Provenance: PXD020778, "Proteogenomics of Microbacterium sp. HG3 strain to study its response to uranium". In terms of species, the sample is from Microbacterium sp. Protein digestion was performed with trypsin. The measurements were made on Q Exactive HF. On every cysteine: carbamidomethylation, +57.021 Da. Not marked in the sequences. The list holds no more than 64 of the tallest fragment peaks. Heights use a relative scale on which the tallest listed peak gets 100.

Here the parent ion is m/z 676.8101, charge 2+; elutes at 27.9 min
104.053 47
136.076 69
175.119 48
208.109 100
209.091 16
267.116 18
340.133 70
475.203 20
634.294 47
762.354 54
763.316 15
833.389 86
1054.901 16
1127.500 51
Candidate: QPMYAQGEAMAR
Assignment confidence: probable
Modifications: none
Mass error: +3.2 ppm
Share of listed intensity explained: 89%
Cleavages seen: 5 of 11
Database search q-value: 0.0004
Matched peaks:
  104.053 M immonium
  136.076 Y immonium
  175.119 y1
  208.109 b2-H2O
  209.091 b2-NH3
  340.133 b3-NH3
  634.294 y6
  762.354 y7
  833.389 y8
  1127.500 y10